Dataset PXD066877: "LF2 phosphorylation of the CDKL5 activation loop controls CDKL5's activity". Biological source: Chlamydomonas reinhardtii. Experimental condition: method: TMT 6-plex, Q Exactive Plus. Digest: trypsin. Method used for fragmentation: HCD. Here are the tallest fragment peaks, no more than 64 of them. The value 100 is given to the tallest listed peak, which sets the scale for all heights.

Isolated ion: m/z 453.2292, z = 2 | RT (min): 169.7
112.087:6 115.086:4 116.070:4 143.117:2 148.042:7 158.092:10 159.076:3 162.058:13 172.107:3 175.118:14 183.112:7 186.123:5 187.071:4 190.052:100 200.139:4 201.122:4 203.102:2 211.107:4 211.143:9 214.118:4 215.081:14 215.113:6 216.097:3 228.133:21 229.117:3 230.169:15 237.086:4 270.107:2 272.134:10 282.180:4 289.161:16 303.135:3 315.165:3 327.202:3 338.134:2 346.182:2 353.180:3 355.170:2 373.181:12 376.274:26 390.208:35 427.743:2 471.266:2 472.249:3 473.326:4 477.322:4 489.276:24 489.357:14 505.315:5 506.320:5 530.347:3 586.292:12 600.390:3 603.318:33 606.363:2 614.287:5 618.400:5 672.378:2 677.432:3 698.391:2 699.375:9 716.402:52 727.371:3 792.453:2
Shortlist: {"[+42.0106]-M[+15.9949]LNVTGGR": 0.99}
Modifications: acetylation on the N-terminus and oxidation on M1
Theoretical neutral mass: 904.4437 Da
Precursor error: +0.2 ppm
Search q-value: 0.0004
Organism: Chlamydomonas reinhardtii
Ions assigned: 190.052 = b1; 716.402 = y7; 390.208 = y4; 603.318 = y6; 489.276 = y5; 228.133 = LN internal; 289.161 = y3; 175.118 = y1; 162.058 = a1; 373.181 = y4-NH3; 586.292 = y6-NH3; 158.092 = y1-NH3; 272.134 = y3-NH3; 699.375 = y7-NH3; 183.112 = VT-H2O internal; 215.113 = y2-NH3; 112.087 = immonium R-NH3; 186.123 = NV-CO internal; 201.122 = VT internal; 200.139 = LN-CO internal; 214.118 = NV internal; 303.135 = b2; 353.180 = b3-CH4SO; 327.202 = LNV internal; 159.076 = TG internal; 315.165 = NVT internal; 216.097 = TGG internal; 472.249 = y5-NH3; 471.266 = y5-H2O; 698.391 = y7-H2O